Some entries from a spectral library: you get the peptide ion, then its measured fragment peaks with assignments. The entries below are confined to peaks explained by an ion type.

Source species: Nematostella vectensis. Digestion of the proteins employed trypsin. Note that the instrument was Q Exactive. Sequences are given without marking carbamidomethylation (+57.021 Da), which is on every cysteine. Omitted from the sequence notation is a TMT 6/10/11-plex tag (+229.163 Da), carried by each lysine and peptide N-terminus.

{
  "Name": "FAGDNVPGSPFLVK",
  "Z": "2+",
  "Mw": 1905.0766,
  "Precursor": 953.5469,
  "peaks": [[120.081, 7, "imm. F"], [155.081, 3, "int. PG"], [217.133, 3, "int. PF-28"], [230.170, 100, "cleaved tag"], [242.113, 5, "int. PGS"], [245.128, 5, "int. PF"], [349.243, 8, "a1"], [358.210, 4, "int. PFL"], [376.275, 61, "y1"], [377.238, 21, "b1"], [420.281, 4, "a2"], [448.275, 12, "b2"], [475.344, 22, "y2"], [486.231, 4, "int. PGSPF"], [505.296, 4, "b3"], [588.426, 14, "y3"], [599.318, 6, "int. PGSPFL"], [620.323, 36, "b4"], [706.374, 4, "a5"], [734.365, 51, "b5"], [805.438, 21, "a6"], [832.547, 21, "y5"], [833.433, 35, "b6"], [919.583, 3, "y6"], [976.604, 4, "y7"], [1073.652, 38, "y8"], [1074.541, 8, "b9"], [1318.661, 3, "b11"]]
}
Match probability: 99%

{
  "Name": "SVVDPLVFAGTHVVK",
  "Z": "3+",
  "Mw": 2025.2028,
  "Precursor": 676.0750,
  "peaks": [[110.071, 60, "imm. H"], [120.080, 34, "imm. F"], [183.148, 5, "int. PL-28"], [191.117, 3, "int. FA-28"], [209.139, 11, "int. HV-28"], [211.118, 3, "int. TH-28"], [211.143, 7, "int. PL"], [219.112, 4, "int. FA"], [219.148, 3, "int. VF-28"], [230.169, 25, "cleaved tag"], [237.133, 10, "int. HV"], [239.113, 6, "int. TH"], [247.143, 3, "int. VF"], [276.133, 4, "int. FAG"], [289.206, 2, "a1"], [296.134, 7, "int. GTH"], [310.211, 4, "int. PLV"], [317.201, 8, "b1"], [338.180, 3, "int. THV"], [367.172, 3, "int. AGTH"], [376.274, 41, "y1"], [388.273, 4, "a2"], [395.202, 3, "int. GTHV"], [416.268, 12, "b2"], [475.342, 83, "y2"], [515.337, 13, "b3"], [574.409, 51, "y3"], [630.363, 100, "b4"], [711.467, 43, "y4"], [726.901, 4, "b12^2"], [727.415, 30, "b5"], [812.509, 17, "y5"], [840.498, 62, "b6"], [851.523, 3, "y6-18"], [869.535, 23, "y6"], [911.572, 5, "a7"], [922.562, 4, "y7-18"], [939.566, 44, "b7"], [1069.627, 3, "y8-18"], [1086.633, 7, "b8"], [1087.639, 24, "y8"], [1157.670, 5, "b9"], [1186.708, 6, "y9"], [1214.693, 4, "b10"], [1297.730, 3, "b11-18"], [1315.739, 5, "b11"], [1396.842, 7, "y11"], [1434.786, 3, "b12-18"]]
}
Match probability: 99%

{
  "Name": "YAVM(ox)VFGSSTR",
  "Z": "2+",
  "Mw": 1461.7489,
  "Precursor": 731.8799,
  "peaks": [[112.087, 7, "imm. R-17"], [120.080, 22, "imm. F"], [136.075, 7, "imm. Y"], [158.092, 13, "y1-17"], [175.118, 41, "y1"], [230.169, 100, "cleaved tag"], [259.139, 29, "y2-17"], [276.165, 7, "y2"], [346.170, 7, "y3-17"], [363.197, 6, "y3"], [365.237, 35, "a1"], [393.232, 44, "b1"], [436.274, 9, "a2"], [464.268, 49, "b2"], [490.224, 6, "y5-17"], [507.249, 9, "y5"], [535.342, 45, "a3"], [563.336, 31, "b3"], [637.290, 6, "y6-17"], [646.373, 25, "b4-64"], [654.317, 12, "y6"], [710.371, 10, "b4"], [745.440, 25, "b5-64"], [753.384, 11, "y7"], [809.444, 7, "b5"], [836.423, 24, "y8-64"], [935.491, 24, "y9-64"], [949.535, 7, "b7-64"], [1006.526, 42, "y10-64"], [1036.556, 6, "b8-64"], [1070.523, 6, "y10"], [1169.589, 27, "b9-18"]]
}
Match probability: 99%